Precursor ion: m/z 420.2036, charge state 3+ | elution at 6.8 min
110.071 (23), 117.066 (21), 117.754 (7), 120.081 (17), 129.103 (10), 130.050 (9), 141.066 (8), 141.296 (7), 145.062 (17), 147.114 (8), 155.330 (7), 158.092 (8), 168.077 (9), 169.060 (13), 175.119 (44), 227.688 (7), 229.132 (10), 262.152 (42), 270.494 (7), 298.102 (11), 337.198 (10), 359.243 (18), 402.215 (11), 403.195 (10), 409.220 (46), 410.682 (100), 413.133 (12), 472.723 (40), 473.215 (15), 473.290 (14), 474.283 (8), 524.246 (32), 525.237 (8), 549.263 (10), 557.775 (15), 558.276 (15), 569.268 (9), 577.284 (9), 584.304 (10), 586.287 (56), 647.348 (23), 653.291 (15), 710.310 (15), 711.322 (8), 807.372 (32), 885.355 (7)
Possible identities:
- SGGLHC[Carbamidomethyl]SSNAIR (prob. 99%)
Modified residues: carbamidomethylation on C6
Precursor mass error: +0.4 ppm
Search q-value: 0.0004
From protein: WASH complex subunit 4 (WASHC4, Q2M389)
Organism: Homo sapiens
Residues the ladder does not order: G3-L4, A10-I11
Fragment assignments: y1 (175.119) | y3 (359.243) | y4 (473.290) | y6 (647.348) | y7 (807.372) | y8^2+ (472.723) | y10^2+ (557.775) | y11^2+ (586.287) | b2 (145.062) | y1-NH3 (158.092) | y10-NH3^2+ (549.263) | y11-H2O^2+ (577.284) | a2 (117.066) | imm(H) (110.071) | y10^2+ isotope (558.276)

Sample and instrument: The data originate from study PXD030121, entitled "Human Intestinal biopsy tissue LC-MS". The sample was obtained from Homo sapiens. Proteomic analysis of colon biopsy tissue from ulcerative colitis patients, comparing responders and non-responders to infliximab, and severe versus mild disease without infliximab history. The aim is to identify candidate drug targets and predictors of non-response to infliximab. Biopsy ground in liquid nitrogen, TCA/acetone precipitation, urea solubilisation, reduction/alkylation, trypsin digestion; EASY-nLC 1200 nanoflow LC, Orbitrap Exploris 480, label-free. Conditions of this sample: material: colon biopsy tissue; clinical group: severe ulcerative colitis; treatment: none (no infliximab history). Digestion protease: trypsin. Data were collected with HCD fragmentation on Orbitrap Exploris 480.